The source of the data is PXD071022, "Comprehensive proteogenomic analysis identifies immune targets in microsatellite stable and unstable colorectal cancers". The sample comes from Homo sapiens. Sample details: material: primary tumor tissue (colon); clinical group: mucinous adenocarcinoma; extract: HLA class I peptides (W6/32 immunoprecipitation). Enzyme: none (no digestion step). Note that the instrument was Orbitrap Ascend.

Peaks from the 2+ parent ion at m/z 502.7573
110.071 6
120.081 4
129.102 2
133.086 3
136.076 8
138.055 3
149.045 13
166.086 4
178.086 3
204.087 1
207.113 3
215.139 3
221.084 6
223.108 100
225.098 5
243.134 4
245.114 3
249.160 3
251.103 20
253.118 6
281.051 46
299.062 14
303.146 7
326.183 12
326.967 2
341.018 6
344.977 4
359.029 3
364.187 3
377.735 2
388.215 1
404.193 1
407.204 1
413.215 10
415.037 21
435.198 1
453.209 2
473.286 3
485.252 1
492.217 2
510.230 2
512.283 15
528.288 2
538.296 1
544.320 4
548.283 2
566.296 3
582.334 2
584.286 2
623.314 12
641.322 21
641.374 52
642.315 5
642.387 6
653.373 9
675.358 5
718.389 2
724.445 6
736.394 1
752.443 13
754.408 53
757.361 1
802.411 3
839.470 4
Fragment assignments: 326.183 y3 +HGL, 413.215 y4 +S, 207.113 y4++, 512.283 y5 +V, 641.322 y6 +E, 754.408 y7 +I, 251.103 b2 +SY, 364.187 b3 +I, 623.314 y6-H2O, 736.394 y7-H2O, 223.108 a2, 215.139 int. IE-CO, 225.098 int. SH, 243.134 int. IE, 453.209 int. EVSH, 110.071 Imm-H, 136.076 Imm-Y
Putative peptide: SYIEVSHGL 0.99
Formula: C45H69N11O15 | Calculated mass: 1003.4975 Da | From protein: Synaptopodin-2 (SYNPO2, Q9UMS6) | Position in protein: 553-561 | Taxon: Homo sapiens | Precursor neutral mass: 1003.500 Da | Residues the ladder does not order: S1-Y2, H7-L9